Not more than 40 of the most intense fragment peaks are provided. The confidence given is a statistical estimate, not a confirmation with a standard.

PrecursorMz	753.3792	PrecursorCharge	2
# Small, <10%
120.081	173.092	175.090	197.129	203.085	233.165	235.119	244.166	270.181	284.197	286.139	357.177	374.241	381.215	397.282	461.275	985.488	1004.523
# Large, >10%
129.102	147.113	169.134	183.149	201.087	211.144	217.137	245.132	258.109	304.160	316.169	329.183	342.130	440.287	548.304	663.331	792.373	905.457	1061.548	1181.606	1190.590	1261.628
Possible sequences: {"LMAEGVLEDSSNIK": "99%"}
Modifications: none
Elemental formula: C63H108N16O24S
Calculated mass: 1504.7443 Da
Observed mass: 1504.744 Da
Order not fixed by the main ion series: L1-M2, N12-I13
Peak identities:
147.113 y1
374.241 y3
461.275 y4
548.304 y5
663.331 y6
792.373 y7
905.457 y8
1004.523 y9
1061.548 y10
1190.590 y11
1261.628 y12
245.132 b2
316.169 b3
129.102 y1-H2O
217.137 a2
173.092 int. AE-CO
175.090 int. MA-CO
201.087 int. AE
203.085 int. MA
258.109 int. AEG
270.181 int. GVL
286.139 int. EGV
357.177 int. AEGV

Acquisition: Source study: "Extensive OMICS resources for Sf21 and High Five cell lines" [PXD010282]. Organisms in this study: Spodoptera frugiperda and Trichoplusia ni. Sample conditions: strain: Sf21; material: cells; extract: tryptic peptides, high pH reversed-phase prefractionated; method: MaxQuant Andromeda peak list, HCD FTMS. Enzymatic digestion was performed using trypsin. Fragment m/z values are singly charged equivalents where a charge could be assigned, and as recorded otherwise.